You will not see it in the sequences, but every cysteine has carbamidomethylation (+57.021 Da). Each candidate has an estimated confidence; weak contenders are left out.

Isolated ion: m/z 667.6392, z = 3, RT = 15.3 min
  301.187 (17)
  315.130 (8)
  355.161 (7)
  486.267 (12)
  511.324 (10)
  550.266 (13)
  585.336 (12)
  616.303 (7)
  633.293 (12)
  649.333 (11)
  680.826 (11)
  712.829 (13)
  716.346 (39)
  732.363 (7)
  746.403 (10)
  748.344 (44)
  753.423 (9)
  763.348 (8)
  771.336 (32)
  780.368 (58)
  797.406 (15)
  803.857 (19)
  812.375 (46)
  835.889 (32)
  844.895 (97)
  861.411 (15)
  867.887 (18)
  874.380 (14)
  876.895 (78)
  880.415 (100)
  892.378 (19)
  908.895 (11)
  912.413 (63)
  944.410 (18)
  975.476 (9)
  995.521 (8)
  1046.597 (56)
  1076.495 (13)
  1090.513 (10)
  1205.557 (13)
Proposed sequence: LAEQAERYDEM(ox)VVEM(ox)R (prob. 90%)
Modifications: oxidation on M11 and oxidation on M15
Calculated mass: 1999.8979 Da
Backbone bonds with an ion: 6 of 15
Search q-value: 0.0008
Protein: 14-3-3 domain-containing protein (PPAR00522_LOCUS3004, A0A7S0YEX3)
Protein positions: 16-31
Observed mass: 1999.896 Da
Assigned peaks:
y4: 550.266
y5: 649.333
y14(2+): 908.895
y15(2+): 944.410
b9: 1076.495
b10: 1205.557
y4-CH4SO: 486.267
y5-CH4SO: 585.336
y7-CH4SO: 861.411
y12-H2O(2+): 771.336
y14-CH4SO(2+): 876.895
y15-CH4SO(2+): 912.413

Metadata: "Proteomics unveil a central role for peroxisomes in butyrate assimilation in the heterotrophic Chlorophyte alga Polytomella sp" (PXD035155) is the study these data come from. Sample from Polytomella sp. SAG 198.80. Peptides were generated by digestion with trypsin. The instrument was Q Exactive HF.